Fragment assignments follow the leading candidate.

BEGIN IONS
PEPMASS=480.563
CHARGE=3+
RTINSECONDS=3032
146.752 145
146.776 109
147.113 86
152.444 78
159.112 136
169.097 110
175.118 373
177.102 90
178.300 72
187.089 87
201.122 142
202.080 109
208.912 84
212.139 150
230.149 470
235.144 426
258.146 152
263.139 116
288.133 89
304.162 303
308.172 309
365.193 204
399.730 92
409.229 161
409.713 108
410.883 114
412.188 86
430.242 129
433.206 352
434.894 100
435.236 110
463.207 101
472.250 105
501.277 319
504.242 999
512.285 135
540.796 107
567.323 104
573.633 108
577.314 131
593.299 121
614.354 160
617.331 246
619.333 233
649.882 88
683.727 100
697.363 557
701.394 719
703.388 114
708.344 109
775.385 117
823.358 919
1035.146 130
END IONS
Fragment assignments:
- 175.118: y1 +R
- 304.162: y2 +E
- 433.206: y3 +E
- 504.242: y4 +A
- 617.331: y5 +I
- 308.172: b2 +LH(+57.02)
- 365.193: b3 +G
- 593.299: b5 +VE
- 708.344: b6 +D
- 823.358: b7 +D
- 412.188: b7++
Interpretation: LH(+57.02)GVEDDIAEER
Reliability: 40%
Other contenders: (+57.02)-LHGVEDDIAEER (prob. 30%); anything else (prob. 30%)
These differ only in where the modification sits.
Observed mass: 1438.667 Da

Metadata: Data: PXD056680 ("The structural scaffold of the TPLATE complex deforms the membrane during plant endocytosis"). The material is from Arabidopsis thaliana. The digesting enzyme was trypsin.